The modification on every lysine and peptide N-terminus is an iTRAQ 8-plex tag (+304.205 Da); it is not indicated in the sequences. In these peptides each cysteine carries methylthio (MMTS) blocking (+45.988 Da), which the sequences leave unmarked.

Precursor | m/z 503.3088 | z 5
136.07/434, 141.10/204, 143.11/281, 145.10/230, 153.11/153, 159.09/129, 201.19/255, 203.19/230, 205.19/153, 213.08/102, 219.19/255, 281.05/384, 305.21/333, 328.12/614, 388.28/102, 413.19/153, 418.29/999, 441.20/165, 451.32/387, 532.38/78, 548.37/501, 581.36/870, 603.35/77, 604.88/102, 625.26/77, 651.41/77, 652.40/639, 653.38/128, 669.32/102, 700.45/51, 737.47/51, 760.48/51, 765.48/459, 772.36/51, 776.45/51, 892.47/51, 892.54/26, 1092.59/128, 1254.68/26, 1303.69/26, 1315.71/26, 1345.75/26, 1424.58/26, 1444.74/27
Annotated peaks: 136.07 = immonium Y, 305.21 = intact tag, 328.12 = int(PDD), 418.29 = b1, 451.32 = y1, 548.37 = y2, 581.36 = b2, 604.88 = y5^2, 652.40 = b3, 765.48 = b4, 1092.59 = b7
Possible peptides:
1. IYALPDDLVEVKPK	0.99
Mass error: -0.2 ppm
Matched intensity: 59%
Cleavages seen: 8 of 13
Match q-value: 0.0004
Source protein: Plastin-1 (PLS1, Q14651)
Location: 598-611
Observed mass: 2511.508 Da
Order not fixed by the main ion series: P5-D7, L8-V9, E10-K12

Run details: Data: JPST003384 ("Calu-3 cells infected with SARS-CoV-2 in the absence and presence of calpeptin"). The sample material stems from Homo sapiens. Recorded for this sample: strain: Calu-3; material: cells. Protease: trypsin. Analysis was carried out on TripleTOF 5600.